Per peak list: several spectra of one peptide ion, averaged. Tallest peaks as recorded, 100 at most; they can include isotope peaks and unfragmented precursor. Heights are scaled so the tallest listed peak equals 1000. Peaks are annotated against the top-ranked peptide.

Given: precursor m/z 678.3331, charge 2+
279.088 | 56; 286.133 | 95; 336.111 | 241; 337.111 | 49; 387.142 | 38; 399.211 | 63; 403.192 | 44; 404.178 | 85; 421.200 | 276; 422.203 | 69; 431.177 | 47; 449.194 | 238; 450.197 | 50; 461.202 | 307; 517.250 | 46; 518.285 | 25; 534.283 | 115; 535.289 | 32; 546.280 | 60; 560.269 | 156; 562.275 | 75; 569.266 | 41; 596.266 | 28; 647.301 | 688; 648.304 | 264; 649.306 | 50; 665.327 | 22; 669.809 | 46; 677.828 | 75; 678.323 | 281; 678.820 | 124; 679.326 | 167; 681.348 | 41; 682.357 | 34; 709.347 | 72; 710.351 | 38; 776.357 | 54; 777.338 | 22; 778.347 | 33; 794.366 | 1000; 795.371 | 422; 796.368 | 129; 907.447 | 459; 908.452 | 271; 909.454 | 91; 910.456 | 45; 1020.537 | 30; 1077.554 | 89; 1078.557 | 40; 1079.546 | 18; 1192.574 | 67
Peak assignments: 404.18 y4; 461.20 y5 +G; 560.27 y6 +V; 647.30 y7 +S; 794.37 y8 +F; 907.45 y9 +L; 1020.54 y10 +L; 1077.55 y11 +G; 1192.57 y12 +D; 279.09 b2 +YD; 336.11 b3 +G; 449.19 b4 +L; 562.28 b5 +L; 709.35 b6 +F; 776.36 y8-18; 777.34 y8-17; 431.18 b4-18; 778.35 b7-18; 421.20 a4; 534.28 a5; 681.35 a6; 669.81 p-17(2+); 678.32 p(2+); 286.13 internal DGL; 399.21 internal DGLL; 337.11 b3 isotope; 422.20 a4 isotope; 450.20 b4 isotope; 535.29 a5 isotope; 648.30 y7 isotope; 649.31 y7 2nd isotope; 678.82 p(2+) isotope; 679.33 p(2+) 2nd isotope; 682.36 a6 isotope; 710.35 b6 isotope; 795.37 y8 isotope; 796.37 y8 2nd isotope; 908.45 y9 isotope; 909.45 y9 2nd isotope; 910.46 y9 3rd isotope; 1078.56 y11 isotope; 1079.55 y11 2nd isotope
Sequence: YDGLLFSVGGN[Deamidated]GR
Assignment confidence: 99%
Also possible: none
PTMs: deamidation on N11 | Elemental formula: C60H90N16O20 | Calculated monoisotopic mass: 1354.6517 Da | Backbone bonds with an ion: 9 of 12 | Order not shown by the fragments: G10-R13

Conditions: Sampled organism(s): Zea mays. Fragmentation used: CID.